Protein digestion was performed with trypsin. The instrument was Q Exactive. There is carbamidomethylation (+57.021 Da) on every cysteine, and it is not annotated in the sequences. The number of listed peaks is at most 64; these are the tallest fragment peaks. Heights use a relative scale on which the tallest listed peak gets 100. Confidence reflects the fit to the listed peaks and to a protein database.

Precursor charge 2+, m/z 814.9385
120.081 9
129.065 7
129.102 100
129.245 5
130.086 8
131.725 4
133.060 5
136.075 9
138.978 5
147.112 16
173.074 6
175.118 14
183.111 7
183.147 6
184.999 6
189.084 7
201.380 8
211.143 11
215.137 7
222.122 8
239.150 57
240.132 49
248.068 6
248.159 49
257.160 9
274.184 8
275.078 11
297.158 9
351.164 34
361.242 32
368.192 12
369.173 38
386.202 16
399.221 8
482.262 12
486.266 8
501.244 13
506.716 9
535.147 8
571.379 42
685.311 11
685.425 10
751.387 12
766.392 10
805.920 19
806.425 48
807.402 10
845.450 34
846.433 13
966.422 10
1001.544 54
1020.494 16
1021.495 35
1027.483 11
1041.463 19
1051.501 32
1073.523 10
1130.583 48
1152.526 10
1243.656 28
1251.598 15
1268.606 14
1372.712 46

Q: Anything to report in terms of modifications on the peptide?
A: Negative.

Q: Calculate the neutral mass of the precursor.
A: That works out to 1627.862 Da: (m/z − 1.00728) × 2.

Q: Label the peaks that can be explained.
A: 129.102 [y(1)-H2O]; 239.150 [b(2)-H2O]; 1001.544 [y(9)]; 248.159 [y(2)]; 240.132 [b(2)-NH3]; 1130.583 [y(10)]; 806.425 [precursor-NH3^2]; 1372.712 [y(12)]; 571.379 [y(5)]; 369.173 [b(3)-NH3]; 845.450 [y(7)]; 361.242 [y(3)]; 1243.656 [y(11)]; 805.920 [precursor-H2O^2]; 1041.463 [b(9)-NH3]; 147.112 [y(1)]; 386.202 [b(3)]; 1251.598 [b(11)-NH3]; 1268.606 [b(11)]; 482.262 [b(4)-NH3]; 368.192 [b(3)-H2O]; 275.078 [int. CN]; 211.143 [int. PI]; 685.425 [y(6)]; 257.160 [b(2)]; 399.221 [int. LEGV]; 130.086 [y(1)-NH3]; 215.137 [int. IT]; 183.147 [int. PI-CO]

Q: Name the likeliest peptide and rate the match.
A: QKELEGVCNPIITK
Chance of being right: 0.99

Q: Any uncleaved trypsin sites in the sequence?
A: After K2; 1 in total.

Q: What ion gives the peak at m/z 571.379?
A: The identity of the m/z 571.379 peak is y(5): the last 5 residues (PIITK), charge 1+.

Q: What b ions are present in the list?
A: b2, b3 and b11.

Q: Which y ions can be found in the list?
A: y1, y2, y3, y5, y6, y7, y9, y10, y11 and y12.